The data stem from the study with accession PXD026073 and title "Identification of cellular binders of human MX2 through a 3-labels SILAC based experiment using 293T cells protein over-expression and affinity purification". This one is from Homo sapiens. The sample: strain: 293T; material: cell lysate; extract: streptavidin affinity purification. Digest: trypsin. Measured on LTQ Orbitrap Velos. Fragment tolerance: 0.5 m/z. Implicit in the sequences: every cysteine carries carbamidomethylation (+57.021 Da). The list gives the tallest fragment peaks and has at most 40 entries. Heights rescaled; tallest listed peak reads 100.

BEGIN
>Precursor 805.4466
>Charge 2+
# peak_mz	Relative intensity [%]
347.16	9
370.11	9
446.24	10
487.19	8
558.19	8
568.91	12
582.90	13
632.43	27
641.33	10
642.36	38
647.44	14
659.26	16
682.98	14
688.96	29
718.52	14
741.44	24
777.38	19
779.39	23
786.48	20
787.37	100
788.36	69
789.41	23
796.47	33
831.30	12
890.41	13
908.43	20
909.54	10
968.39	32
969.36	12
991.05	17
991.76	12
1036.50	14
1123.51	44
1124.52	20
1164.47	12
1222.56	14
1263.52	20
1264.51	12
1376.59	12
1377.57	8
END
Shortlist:
#1 SSAAAVSKEHPVVISK (0.99)
Formula: C70H120N20O23
Theoretical neutral mass: 1608.8835 Da
Explained intensity: 60%
Cleavages seen: 12 of 15
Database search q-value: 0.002
Source protein: Multifunctional protein CAD (CAD, P27708)
Protein's organism: Homo sapiens
Measured neutral mass: 1608.879 Da
Specificity: one end was not made by the enzyme
Order not fixed by the main ion series: P11-V12, S15-K16
Assignments:
ion	m/z
y3	347.16
y4	446.24
y6	642.36
y7	779.39
y8	908.43
y9	1036.50
y10	1123.51
y11	1222.56
y12 2+	647.44
y13 2+	682.98
y14 2+	718.52
b6	487.19
b9	831.30
b10	968.39
b12	1164.47
b12 2+	582.90
b13	1263.52
b13 2+	632.43
b14	1376.59
b14 2+	688.96
y8-H2O	890.41
b5-H2O	370.11
precursor-H2O 2+	796.47
y8 iso1	909.54
b10 iso1	969.36
y10 iso1	1124.52
b13 iso1	1264.51
b14 iso1	1377.57